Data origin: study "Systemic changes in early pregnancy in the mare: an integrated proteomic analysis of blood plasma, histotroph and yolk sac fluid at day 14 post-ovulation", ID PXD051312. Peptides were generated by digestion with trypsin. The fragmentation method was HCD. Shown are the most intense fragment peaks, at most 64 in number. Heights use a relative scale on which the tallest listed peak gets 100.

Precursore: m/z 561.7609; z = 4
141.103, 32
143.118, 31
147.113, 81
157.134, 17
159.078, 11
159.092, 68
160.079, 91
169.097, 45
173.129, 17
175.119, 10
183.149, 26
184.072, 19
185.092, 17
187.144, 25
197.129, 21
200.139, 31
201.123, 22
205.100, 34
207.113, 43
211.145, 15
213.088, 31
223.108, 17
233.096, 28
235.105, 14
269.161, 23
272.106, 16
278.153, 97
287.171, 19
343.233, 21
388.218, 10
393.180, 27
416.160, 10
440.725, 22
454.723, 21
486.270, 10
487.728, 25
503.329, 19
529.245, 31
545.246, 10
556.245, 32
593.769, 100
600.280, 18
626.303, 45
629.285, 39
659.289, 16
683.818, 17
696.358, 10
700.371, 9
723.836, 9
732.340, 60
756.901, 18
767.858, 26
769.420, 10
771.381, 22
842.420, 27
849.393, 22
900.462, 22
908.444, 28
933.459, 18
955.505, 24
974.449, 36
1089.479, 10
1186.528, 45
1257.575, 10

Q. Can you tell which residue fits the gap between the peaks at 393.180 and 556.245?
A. The spacing comes out at 163.065. That corresponds to tyrosine (Y), residue mass 163.063.

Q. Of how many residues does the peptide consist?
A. A total of 20 residues.

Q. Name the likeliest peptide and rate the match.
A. MTGSGIYAPDSPRAFHYDMK
Confidence: almost certain

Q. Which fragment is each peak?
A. 278.153: y2 | 147.113: y1 | 732.340: y12(2+) | 626.303: y10(2+) | 205.100: a2 | 556.245: y4 | 529.245: b6-H2O | 233.096: b2 | 393.180: y3 | 767.858: y13(2+) | 849.393: y14(2+) | 683.818: y11(2+) | 272.106: b3-H2O | 416.160: b5-H2O | 723.836: y12-NH3(2+)

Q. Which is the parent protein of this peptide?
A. Pantetheinase (VNN1, F6Z129), residues 275 to 294.